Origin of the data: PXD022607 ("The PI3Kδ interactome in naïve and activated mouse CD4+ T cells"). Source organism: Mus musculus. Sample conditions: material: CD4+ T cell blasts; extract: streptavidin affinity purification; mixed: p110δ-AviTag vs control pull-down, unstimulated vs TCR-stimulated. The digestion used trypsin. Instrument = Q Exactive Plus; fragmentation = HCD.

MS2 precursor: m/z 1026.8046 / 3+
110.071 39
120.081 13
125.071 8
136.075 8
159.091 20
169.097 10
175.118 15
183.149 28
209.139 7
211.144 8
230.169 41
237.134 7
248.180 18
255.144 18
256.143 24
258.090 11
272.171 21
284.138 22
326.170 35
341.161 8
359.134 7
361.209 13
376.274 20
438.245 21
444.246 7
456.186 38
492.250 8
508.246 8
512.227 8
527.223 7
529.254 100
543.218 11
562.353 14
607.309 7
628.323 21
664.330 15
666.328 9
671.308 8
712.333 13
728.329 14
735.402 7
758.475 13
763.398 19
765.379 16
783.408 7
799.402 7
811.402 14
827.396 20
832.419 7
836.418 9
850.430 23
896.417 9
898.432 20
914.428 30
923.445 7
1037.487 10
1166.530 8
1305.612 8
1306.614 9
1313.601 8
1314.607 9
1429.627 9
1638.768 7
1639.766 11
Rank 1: [TMT6plex]-MM[Oxidation]YGVSPWGDAPIDFENSAHVPC[Carbamidomethyl]PR (almost certain)
Mods: a TMT 6/10/11-plex tag on the N-terminus, oxidation on M2 and carbamidomethylation on C23
Molecular formula: C133[13C]4H201N34[15N]O40S3
Calculated monoisotopic mass: 3077.4037 Da
Mass error: -3.8 ppm
Matched intensity: 80%
Bonds covered: 17 of 24
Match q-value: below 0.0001
Species: Mus musculus
Measured neutral mass: 3077.392 Da
Residues whose order the peaks leave open: P7-A11, P12-D14, P22-C23
Fragment matches: imm(H) = 110.071, imm(F) = 120.081, imm(Y) = 136.075, imm(W) = 159.091, int(AP) = 169.097, y1 = 175.118, int(PI-CO) = 183.149, int(HV-CO) = 209.139, int(PI) = 211.144, whole tag = 230.169, int(HV) = 237.134, y2-NH3 = 255.144, int(PW-CO) = 256.143, int(PC[Carbamidomethyl]) = 258.090, y2 = 272.171, int(PW) = 284.138, int(PID) = 326.170, int(PWG) = 341.161, int(WGD) = 359.134, b1 = 361.209, b2-CH4SO = 444.246, int(PWGD) = 456.186, b2 = 508.246, y4-NH3 = 512.227, int(PWGDA) = 527.223, y4 = 529.254, b3-CH4SO = 607.309, y5 = 628.323, b4-CH4SO = 664.330, b3 = 671.308, b4 = 728.329, b5-CH4SO = 763.398, y6 = 765.379, a5 = 799.402, b5 = 827.396, y7 = 836.418, b6-CH4SO = 850.430, b6-H2O = 896.417, b6 = 914.428, y8 = 923.445, y9 = 1037.487, y10 = 1166.530, b10-CH4SO = 1305.612, b10-CH4SO isotope = 1306.614, y11 = 1313.601, y11 isotope = 1314.607, y14 = 1638.768, y14 isotope = 1639.766